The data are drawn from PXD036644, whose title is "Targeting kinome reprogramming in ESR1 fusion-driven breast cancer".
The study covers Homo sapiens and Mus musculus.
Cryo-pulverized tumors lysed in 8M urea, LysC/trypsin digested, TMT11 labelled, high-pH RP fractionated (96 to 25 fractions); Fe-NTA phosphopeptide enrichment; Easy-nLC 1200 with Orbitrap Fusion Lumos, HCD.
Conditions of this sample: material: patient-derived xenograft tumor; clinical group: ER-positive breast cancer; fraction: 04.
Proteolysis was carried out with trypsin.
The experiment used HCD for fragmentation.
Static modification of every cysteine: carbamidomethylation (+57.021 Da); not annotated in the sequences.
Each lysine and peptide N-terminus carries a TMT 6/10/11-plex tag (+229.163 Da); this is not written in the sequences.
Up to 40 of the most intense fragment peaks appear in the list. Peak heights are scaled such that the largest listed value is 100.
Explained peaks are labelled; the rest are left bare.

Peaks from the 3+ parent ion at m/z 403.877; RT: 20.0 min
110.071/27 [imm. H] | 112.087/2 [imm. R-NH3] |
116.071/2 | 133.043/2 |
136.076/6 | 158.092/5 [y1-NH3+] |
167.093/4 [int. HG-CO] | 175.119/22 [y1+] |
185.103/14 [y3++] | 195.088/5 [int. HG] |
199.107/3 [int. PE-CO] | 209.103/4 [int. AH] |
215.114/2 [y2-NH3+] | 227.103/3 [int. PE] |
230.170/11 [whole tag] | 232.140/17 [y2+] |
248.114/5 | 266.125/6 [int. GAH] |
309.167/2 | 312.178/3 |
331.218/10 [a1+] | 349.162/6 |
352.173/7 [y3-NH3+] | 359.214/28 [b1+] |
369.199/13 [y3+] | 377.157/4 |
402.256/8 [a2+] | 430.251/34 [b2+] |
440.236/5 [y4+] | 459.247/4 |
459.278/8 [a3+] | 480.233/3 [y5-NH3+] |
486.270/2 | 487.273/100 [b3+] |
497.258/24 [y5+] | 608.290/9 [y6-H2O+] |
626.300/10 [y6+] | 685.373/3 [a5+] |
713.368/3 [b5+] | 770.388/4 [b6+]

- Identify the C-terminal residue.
  R = arginine.

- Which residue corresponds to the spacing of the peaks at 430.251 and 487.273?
  Taking the difference yields 57.022, in agreement with glycine (G), residue mass 57.021.

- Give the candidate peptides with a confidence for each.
  EAGPEGAHGR [near certain, 99%]